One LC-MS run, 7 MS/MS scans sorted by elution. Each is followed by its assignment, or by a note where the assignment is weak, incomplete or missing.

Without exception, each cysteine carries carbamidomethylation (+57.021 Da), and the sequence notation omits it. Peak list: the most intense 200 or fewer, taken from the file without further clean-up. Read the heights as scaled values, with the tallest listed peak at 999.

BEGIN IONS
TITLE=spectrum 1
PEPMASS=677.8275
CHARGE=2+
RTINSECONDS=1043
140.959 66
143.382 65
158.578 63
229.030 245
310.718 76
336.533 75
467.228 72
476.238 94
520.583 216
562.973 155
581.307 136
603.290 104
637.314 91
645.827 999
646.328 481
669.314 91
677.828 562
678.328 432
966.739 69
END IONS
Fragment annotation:
467.23: y3
603.29: b5
645.83: parent-CH4SO^2
646.33: parent-CH4SO^2 isotope
669.31: parent-NH3^2
677.83: parent^2
678.33: parent^2 isotope
Top candidate: KQQM(+15.99)AREYRE
Reliability: uncertain, 45%

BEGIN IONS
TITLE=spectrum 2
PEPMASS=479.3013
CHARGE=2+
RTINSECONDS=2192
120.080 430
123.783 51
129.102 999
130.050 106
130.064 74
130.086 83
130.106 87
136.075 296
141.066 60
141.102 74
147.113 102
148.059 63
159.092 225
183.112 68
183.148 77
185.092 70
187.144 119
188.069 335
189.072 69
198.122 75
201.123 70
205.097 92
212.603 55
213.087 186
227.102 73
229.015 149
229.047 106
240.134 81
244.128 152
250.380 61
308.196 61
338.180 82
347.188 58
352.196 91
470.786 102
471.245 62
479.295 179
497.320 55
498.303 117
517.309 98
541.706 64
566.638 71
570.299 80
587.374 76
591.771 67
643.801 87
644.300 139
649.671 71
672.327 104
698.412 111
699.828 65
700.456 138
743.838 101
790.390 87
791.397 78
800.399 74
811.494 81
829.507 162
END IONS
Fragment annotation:
129.10: y1-H2O
130.09: y1-NH3
147.11: y1
240.13: b2-H2O
470.79: parent-NH3^2
587.37: y5
698.41: b6
700.46: y6
811.49: b7
829.51: y7
Top candidate: KELVEVIK
Reliability: favoured, 70%
Other contenders: KEVLLDIK (outside chance, 20%)
Another sequence also explains some of the peaks.

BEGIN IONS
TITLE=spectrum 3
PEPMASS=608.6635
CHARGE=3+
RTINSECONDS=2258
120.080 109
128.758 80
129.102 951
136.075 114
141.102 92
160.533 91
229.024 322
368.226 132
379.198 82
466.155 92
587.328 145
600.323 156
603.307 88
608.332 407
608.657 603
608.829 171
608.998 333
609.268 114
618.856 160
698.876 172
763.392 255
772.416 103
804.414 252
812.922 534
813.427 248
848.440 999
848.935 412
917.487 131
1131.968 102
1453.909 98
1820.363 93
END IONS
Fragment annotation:
141.10: b3-H2O^2
618.86: y11^2
698.88: y12^2
763.39: y13^2
772.42: y7-NH3
804.41: y14-NH3^2
812.92: y14^2
813.43: y14^2 isotope
848.44: y15^2
848.94: y15^2 isotope
Top candidate: KAVECPPPRTTARLLD
Reliability: probable, 90%

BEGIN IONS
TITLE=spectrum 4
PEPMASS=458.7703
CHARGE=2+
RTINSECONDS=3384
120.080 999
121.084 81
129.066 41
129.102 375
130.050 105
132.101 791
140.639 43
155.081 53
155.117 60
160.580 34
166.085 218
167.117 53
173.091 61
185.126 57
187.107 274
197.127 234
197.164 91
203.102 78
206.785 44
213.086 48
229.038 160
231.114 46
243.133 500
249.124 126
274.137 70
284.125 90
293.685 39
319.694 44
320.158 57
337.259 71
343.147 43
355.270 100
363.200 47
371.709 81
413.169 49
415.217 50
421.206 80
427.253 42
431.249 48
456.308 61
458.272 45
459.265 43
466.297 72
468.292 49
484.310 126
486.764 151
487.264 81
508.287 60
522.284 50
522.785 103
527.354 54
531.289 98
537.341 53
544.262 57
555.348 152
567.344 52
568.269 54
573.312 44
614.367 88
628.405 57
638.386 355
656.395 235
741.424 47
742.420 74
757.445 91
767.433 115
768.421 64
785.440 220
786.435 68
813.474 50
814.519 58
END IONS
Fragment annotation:
132.10: y1
243.13: y2-H2O
319.69: b6-H2O^2
337.26: b3-H2O
355.27: b3
415.22: y4-H2O
427.25: int. LLEA
466.30: b4-H2O
484.31: b4
527.35: a5
537.34: b5-H2O
544.26: y5-H2O
555.35: b5
628.41: a6
638.39: b6-H2O
656.40: b6
757.45: a7
767.43: b7-H2O
785.44: b7
Top candidate: KLLEATEL
Reliability: probable, 95%

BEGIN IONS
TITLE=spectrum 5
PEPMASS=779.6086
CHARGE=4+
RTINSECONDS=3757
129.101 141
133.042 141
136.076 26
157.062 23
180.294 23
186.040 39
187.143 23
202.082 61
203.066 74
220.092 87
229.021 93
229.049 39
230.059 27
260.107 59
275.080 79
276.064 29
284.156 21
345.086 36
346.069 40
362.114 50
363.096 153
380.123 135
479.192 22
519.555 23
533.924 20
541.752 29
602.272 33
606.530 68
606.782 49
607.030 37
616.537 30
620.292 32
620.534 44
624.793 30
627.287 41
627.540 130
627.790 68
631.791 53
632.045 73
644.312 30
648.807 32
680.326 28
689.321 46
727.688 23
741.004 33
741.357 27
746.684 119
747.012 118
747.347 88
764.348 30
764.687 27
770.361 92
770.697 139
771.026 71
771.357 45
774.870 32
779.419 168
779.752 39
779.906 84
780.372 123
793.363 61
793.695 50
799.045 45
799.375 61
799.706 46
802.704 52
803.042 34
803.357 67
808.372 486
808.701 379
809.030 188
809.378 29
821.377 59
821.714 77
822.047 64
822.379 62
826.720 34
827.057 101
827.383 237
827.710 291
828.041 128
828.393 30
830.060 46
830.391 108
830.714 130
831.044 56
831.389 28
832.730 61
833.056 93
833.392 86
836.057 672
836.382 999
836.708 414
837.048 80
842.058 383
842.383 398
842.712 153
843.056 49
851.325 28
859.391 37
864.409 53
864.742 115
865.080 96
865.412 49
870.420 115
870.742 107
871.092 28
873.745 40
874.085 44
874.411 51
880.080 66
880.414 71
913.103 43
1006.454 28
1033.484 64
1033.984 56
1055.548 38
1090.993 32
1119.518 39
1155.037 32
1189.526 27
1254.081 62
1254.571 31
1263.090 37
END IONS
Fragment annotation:
133.04: immonium C(cam)
202.08: y2-H2O
203.07: y2-NH3
220.09: y2
362.11: y3-H2O
363.10: y3-NH3
380.12: y3
479.19: y4
541.75: b9^2
606.78: b10-NH3^2
689.32: b17^3
746.68: b19^3
747.01: b19^3 isotope
747.35: b19^3 2nd isotope
770.36: b20^3
770.70: b20^3 isotope
771.03: b20^3 2nd isotope
771.36: b20^3 3rd isotope
808.37: b21^3
808.70: b21^3 isotope
809.03: b21^3 2nd isotope
842.06: b22^3
1033.48: b17^2
1033.98: b17^2 isotope
1119.52: b19^2
1155.04: b20^2
1254.08: b22-NH3^2
Top candidate: KDSNNLCLHFNPRFNAHGDANTIVCNS
Reliability: probable, 90%

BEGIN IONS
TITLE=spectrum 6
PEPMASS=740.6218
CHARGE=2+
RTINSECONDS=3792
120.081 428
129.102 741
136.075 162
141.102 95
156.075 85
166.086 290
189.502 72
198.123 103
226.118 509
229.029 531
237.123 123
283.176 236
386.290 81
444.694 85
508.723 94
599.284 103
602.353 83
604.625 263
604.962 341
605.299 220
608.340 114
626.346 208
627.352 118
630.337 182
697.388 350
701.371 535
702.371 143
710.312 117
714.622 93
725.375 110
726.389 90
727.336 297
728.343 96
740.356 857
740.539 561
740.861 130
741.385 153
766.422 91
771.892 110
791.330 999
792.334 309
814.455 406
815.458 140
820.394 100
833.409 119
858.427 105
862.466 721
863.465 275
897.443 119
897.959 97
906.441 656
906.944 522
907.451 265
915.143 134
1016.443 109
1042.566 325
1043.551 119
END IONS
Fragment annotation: none
Top candidate: unknown

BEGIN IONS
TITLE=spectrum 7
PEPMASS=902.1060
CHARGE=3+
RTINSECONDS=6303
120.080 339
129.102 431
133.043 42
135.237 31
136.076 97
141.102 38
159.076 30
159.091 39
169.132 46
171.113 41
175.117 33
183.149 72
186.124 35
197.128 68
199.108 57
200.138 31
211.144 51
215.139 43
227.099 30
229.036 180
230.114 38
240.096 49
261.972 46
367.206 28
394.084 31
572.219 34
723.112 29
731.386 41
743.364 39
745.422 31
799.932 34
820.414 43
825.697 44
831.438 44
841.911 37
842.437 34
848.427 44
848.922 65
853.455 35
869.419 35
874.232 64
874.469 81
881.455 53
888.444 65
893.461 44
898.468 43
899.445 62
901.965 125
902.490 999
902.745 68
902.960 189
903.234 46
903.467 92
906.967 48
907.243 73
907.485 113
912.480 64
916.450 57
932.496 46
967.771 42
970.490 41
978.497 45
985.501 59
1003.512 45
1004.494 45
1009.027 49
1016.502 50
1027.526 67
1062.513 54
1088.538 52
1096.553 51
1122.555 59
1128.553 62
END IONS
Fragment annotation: none
Top candidate: no confident match

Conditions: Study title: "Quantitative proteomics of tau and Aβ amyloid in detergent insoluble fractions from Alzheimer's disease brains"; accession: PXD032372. Sampled organism(s): Homo sapiens. Conditions of this sample: material: frontal cortex; clinical group: Alzheimer's disease. Digestion protease: Lys-N. Mass spectrometer Orbitrap Eclipse, fragmentation HCD.